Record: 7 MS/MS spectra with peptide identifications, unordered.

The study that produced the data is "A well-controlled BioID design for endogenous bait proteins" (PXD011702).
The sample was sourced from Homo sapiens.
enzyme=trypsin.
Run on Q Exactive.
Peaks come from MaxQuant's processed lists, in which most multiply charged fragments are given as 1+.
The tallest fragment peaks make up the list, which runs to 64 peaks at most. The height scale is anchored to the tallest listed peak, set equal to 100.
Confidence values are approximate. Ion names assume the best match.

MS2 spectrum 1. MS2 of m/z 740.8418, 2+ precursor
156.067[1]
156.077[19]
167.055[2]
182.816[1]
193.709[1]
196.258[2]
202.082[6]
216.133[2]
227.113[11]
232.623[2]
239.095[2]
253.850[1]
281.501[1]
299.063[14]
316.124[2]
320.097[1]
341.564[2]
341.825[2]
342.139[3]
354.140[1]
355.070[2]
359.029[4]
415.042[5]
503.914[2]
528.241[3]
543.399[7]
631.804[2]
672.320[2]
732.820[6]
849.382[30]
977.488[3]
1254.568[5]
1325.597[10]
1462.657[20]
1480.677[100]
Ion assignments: y1 at 156.077 | y2 at 227.113 | y3 at 342.139 | y5 at 528.241 | y8 at 849.382 | b2 at 202.082 | b3 at 316.124 | b12 at 1254.568 | b13 at 1325.597 | precursor at 1480.677
Proposed peptide: SNNTSKPSHSVDAH
Chance of being right: 99%
Chemical formula: C59H93N21O24

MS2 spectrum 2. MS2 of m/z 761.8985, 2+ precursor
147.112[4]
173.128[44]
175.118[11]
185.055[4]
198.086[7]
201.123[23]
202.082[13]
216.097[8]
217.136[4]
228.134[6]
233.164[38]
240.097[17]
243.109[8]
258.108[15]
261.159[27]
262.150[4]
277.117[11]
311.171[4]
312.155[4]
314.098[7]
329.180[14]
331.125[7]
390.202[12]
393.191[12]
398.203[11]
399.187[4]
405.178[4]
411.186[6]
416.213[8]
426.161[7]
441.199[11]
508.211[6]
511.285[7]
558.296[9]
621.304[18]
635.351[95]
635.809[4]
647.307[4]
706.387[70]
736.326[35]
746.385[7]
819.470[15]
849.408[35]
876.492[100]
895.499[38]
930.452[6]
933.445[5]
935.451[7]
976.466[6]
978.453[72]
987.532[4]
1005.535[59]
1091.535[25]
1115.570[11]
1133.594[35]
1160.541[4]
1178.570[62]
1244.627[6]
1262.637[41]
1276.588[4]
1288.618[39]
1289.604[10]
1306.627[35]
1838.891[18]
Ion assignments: y1 at 175.118 | y2 at 262.150 | y5 at 635.351 | y6 at 706.387 | y7 at 819.470 | y8 at 876.492 | y9 at 1005.535 | y10 at 1133.594 | y11 at 1262.637 | b2 at 261.159 | b3 at 390.202 | b5 at 647.307 | y9-H2O at 987.532 | y10-H2O++ at 558.296 | b11-NH3 at 1244.627 | a2 at 233.164 | LS-CO internal at 173.128 | LS internal at 201.123 | EQ-H2O internal at 240.097 | EQ internal at 258.108 | FE internal at 277.117 | FEQ internal at 405.178
Proposed peptide: LFEQEGLAPYLSR
Chance of being right: 99%
Chemical formula: C70H107N17O21

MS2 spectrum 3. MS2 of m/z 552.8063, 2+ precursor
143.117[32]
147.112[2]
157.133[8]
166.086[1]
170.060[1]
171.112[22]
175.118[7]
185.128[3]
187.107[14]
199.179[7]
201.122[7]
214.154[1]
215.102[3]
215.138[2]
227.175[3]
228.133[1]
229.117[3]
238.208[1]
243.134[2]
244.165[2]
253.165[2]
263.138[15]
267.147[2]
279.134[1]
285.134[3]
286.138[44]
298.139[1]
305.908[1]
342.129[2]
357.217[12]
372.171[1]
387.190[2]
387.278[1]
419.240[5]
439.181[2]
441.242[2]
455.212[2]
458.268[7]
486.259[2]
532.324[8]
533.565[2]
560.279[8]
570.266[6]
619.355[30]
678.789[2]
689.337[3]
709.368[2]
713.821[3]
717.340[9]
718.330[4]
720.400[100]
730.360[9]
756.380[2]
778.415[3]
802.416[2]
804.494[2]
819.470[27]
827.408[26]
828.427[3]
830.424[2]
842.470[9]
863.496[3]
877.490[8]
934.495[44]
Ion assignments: y1 at 147.112 | y6 at 720.400 | y7 at 819.470 | y8 at 934.495 | b2 at 171.112 | b3 at 286.138 | a2 at 143.117 | VD-CO internal at 187.107 | VD internal at 215.102
Proposed peptide: AVDVVFQAQK
Chance of being right: 95%
Chemical formula: C50H81N13O15

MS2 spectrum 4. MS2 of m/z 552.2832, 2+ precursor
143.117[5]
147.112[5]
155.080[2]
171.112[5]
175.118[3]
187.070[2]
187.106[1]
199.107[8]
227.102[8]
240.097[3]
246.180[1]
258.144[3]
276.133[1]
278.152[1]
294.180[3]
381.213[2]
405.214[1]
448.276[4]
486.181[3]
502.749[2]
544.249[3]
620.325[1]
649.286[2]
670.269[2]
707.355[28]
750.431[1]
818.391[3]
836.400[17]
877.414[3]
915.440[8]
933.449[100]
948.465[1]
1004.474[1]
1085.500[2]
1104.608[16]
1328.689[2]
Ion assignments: y1 at 147.112 | y2 at 246.180 | y4 at 448.276 | y6 at 620.325 | y7 at 707.355 | y8 at 836.400 | y9 at 933.449 | y10++ at 502.749 | b2 at 171.112 | y8-H2O at 818.391 | y9-H2O at 915.440 | a2 at 143.117 | PE-CO internal at 199.107 | PE internal at 227.102 | PESGD internal at 486.181
Proposed peptide: VAPESGDTTVK
Chance of being right: 99%
Chemical formula: C46H78N12O19

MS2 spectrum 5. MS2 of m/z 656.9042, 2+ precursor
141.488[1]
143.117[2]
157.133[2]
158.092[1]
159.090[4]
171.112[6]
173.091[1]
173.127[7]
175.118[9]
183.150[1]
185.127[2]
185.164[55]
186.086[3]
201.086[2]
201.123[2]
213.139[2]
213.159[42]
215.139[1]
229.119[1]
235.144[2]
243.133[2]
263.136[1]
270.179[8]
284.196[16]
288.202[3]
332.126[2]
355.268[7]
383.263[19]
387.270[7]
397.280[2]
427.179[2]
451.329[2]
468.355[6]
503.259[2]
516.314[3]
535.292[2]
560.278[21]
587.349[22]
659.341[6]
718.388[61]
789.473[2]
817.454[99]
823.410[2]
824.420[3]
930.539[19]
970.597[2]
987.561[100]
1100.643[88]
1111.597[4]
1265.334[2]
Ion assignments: y1 at 175.118 | y2 at 288.202 | y3 at 387.270 | y4 at 516.314 | y5 at 587.349 | y6 at 718.388 | y7 at 817.454 | y8 at 930.539 | y9 at 987.561 | y10 at 1100.643 | b2 at 213.159 | b4 at 383.263 | y1-NH3 at 158.092 | a2 at 185.164 | a4 at 355.268 | IG-CO internal at 143.117 | IG internal at 171.112 | AE-CO internal at 173.091 | AE internal at 201.086 | EV-CO internal at 201.123 | EV internal at 229.119 | VIG internal at 270.179 | IGI internal at 284.196 | MAE internal at 332.126
Proposed peptide: LVIGIVMAEVLR
Chance of being right: 99%
Chemical formula: C60H109N15O15S

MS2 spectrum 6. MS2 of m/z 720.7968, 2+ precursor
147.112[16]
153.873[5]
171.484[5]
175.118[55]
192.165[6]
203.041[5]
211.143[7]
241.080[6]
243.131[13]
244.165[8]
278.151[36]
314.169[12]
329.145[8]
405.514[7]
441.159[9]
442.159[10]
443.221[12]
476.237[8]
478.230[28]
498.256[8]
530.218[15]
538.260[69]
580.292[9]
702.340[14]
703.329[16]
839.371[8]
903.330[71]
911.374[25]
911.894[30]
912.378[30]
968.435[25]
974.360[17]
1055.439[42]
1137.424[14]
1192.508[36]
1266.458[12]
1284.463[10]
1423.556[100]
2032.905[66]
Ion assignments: y1 at 175.118 | y4 at 538.260 | y7 at 911.374 | y10 at 1284.463 | b4 at 530.218 | b7 at 903.330 | b8 at 974.360 | b9 at 1137.424 | b10 at 1266.458
Proposed peptide: REEDEEDAYER
Chance of being right: 99%
Chemical formula: C57H85N17O27

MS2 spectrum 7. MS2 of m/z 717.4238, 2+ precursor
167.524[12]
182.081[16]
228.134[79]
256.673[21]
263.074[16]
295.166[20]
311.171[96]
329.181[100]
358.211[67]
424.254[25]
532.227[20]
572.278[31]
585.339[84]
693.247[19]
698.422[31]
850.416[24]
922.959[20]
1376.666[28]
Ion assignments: y1 at 182.081 | y2 at 295.166 | b2 at 228.134 | b3 at 329.181 | b3-H2O at 311.171 | b4-H2O at 424.254 | PLF internal at 358.211 | PLFVQ internal at 585.339 | PLFVQL internal at 698.422
Proposed peptide: LNTIPLFVQLLY
Chance of being right: 90%
Chemical formula: C71H112N14O17